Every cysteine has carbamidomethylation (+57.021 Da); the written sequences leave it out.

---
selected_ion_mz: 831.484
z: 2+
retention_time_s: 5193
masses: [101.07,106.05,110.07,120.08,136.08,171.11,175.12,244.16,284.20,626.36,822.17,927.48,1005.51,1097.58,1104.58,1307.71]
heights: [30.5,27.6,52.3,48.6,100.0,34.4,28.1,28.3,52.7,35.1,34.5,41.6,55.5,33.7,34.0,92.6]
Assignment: AVLAPLGLTAQ(deam)PPVGTR
Match confidence: 0.85
Close rivals: -
Calculated mass: 1660.9512 Da
Explained intensity: 44%
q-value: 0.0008
Measured neutral mass: 1660.953 Da
Annotation: b2 (171.11), y1 (175.12), b3 (284.20), y6 (626.36), y9 (927.48), y11 (1097.58), y13 (1307.71)

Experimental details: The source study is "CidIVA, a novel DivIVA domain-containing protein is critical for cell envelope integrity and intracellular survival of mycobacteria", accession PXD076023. Proteolysis: trypsin. The measurements used orbitrap as the mass spectrometer and HCD for fragmentation.